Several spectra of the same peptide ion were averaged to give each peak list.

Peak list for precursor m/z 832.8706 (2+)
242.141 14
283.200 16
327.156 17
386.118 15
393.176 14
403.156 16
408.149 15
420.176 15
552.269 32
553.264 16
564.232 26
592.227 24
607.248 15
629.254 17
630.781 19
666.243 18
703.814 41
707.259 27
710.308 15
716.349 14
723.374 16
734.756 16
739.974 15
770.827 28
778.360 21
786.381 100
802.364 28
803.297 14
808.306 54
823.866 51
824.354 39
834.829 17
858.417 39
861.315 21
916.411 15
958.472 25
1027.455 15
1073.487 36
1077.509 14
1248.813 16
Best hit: EEFWDTAPHYGGQK
Confidence in the match: 90%
Lower-ranked matches: none in contention
Theoretical neutral mass: 1663.7267 Da | Matched intensity: 50% | Backbone bonds with an ion: 6 of 13
Peak assignments: {"786.381": "y7", "808.306": "b6", "823.866": "prec-18^2", "703.814": "y12^2", "824.354": "prec-17^2", "1073.487": "y10", "552.269": "y5", "707.259": "b5", "564.232": "a4", "958.472": "y9", "592.227": "b4", "553.264": "y5 13C", "403.156": "int WDT"}

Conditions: Material from Zea mays was analysed. Fragmentation type: CID.